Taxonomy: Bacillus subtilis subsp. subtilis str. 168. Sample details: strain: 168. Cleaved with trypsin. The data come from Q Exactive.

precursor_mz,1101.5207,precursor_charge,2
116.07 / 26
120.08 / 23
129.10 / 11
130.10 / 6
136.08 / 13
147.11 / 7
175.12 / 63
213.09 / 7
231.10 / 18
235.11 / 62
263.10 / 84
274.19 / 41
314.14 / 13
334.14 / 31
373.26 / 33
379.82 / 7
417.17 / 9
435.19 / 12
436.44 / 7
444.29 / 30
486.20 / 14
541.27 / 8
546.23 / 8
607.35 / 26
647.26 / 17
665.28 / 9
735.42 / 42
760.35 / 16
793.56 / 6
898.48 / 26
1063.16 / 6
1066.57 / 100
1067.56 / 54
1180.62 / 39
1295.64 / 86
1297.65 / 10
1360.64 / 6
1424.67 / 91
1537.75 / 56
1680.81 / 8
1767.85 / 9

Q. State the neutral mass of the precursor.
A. Taking the proton mass 1.00728 off the m/z and then multiplying by 2 gives 2201.027 Da.

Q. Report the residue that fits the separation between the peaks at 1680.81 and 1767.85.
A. The observed gap, 87.04, agrees with the residue mass of serine (S), 87.03.

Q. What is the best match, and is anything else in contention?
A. DFATSE[+14.0157]LEDNPAYQYAVVR
Estimated confidence: 90%

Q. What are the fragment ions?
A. Imm-F (120.08); Imm-Y (136.08); y_1 (175.12); int. SE[+14.0157]-H2O (213.09); int. SE[+14.0157] (231.10); a_2 (235.11); b_2 (263.10); y_2 (274.19); b_3 (334.14); y_3 (373.26); b_4-H2O (417.17); b_4 (435.19); y_4 (444.29); y_5 (607.35); b_6-H2O (647.26); b_6 (665.28); y_6 (735.42); b_7-H2O (760.35); y_7 (898.48); y_9 (1066.57); y_10 (1180.62); y_11 (1295.64); y_12 (1424.67); y_13 (1537.75); y_14 (1680.81); y_15 (1767.85)

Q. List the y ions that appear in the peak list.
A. y1, y2, y3, y4, y5, y6, y7, y9, y10, y11, y12, y13, y14 and y15.

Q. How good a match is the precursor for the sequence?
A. A theoretical m/z of 1101.5211 puts the error at -0.4 ppm.

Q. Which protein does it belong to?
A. Glucose-6-phosphate isomerase (pgi, P80860), residues 239 to 257.